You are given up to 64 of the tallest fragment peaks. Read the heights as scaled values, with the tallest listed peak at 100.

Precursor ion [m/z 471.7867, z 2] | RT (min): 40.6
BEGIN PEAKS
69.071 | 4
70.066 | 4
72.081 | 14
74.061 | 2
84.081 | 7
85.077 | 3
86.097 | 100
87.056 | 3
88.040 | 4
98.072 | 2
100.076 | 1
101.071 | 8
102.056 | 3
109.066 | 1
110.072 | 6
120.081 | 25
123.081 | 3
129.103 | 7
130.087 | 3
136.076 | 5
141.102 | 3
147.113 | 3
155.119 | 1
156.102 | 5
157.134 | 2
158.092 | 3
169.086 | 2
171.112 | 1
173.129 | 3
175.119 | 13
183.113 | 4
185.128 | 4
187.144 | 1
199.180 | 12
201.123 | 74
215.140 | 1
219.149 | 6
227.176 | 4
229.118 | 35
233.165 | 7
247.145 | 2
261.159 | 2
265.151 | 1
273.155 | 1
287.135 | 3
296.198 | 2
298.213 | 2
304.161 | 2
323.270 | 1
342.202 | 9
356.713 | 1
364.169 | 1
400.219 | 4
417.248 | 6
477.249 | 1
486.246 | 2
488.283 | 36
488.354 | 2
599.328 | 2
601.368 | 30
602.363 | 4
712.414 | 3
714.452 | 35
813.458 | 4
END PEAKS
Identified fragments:
  86.097 imm L/I
  88.040 a1
  102.056 imm E
  157.134 int IA-CO
  158.092 y1-NH3
  175.119 y1
  185.128 int IA
  199.180 int IL-CO
  201.123 a2
  227.176 int IL
  229.118 b2
  287.135 y2-NH3
  298.213 int LIA
  304.161 y2
  342.202 b3
  400.219 y3-NH3
  417.248 y3
  488.283 y4
  601.368 y5
  714.452 y6
Possible sequences:
#1 DILIALER (0.99)
Modified residues: none | Formula: C42H75N11O13 | Matched intensity: 70% | Bond coverage: 6 of 7 | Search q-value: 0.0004 | Source protein: Pyridine nucleotide-disulfide oxidoreductase (ANACAC_01731, B0MDT8) | Organism: Anaerostipes caccae

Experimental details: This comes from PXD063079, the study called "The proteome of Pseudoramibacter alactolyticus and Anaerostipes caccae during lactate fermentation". Species in the dataset: Anaerostipes caccae and Pseudoramibacter alactolyticus. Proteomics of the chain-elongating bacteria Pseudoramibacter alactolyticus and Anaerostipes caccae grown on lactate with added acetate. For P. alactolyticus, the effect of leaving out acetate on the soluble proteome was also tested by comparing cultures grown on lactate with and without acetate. The sample: material: cells; time: mid-exponential phase. Peptides were generated by digestion with trypsin. Instrument: Q Exactive; fragmentation: HCD.